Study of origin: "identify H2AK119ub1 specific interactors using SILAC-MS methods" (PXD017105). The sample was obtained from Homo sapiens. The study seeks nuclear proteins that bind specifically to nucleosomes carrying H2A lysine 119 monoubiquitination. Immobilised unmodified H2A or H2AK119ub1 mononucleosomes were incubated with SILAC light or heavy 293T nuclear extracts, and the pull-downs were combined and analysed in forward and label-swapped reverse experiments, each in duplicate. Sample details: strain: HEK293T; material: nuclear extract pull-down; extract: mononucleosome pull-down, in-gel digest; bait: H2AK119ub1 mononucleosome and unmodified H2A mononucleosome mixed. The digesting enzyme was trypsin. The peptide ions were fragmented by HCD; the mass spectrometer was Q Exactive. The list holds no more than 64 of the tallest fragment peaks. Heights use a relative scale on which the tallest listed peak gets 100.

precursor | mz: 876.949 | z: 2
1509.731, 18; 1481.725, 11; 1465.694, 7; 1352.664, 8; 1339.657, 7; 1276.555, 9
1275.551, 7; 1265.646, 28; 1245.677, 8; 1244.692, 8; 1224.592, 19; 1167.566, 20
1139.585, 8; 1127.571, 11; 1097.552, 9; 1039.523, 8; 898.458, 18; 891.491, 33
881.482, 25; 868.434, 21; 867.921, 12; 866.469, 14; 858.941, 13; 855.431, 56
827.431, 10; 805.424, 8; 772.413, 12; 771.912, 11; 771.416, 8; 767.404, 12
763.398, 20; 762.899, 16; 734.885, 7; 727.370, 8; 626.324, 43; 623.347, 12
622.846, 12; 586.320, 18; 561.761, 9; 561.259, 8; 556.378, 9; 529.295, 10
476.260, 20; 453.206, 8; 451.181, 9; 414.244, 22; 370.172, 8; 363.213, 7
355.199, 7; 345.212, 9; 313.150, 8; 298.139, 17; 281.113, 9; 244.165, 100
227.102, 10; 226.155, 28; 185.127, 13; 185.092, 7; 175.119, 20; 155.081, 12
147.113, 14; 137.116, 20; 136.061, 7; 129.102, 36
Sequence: RGSLPDTQPSQGPSTPK (0.99)
Mods: none
Elemental formula: C73H121N23O27
Monoisotopic mass: 1751.8802 Da
Intensity explained: 54%
From protein: Kinesin-like protein KIF18B (KIF18B, Q86Y91)
Precursor neutral mass: 1751.883 Da
Order taken from the database: R1-L4, P5-D6, P9-S10, P13-S14
Peaks accounted for:
129.102,y1-H2O
147.113,y1
155.081,int. GP
185.092,int. PS
226.155,y2-H2O
244.165,y2
313.150,int. QPS
345.212,y3
355.199,int. GSLP
370.172,int. PSQG
414.244,b4
529.295,y5
586.320,y6
626.324,b6
727.370,b7
827.431,a8
855.431,b8
868.434,prec-NH3(2+)
898.458,y9
1039.523,b10
1127.571,y11
1139.585,a11
1167.566,b11
1224.592,b12
1339.657,y13
1481.725,a15
1509.731,b15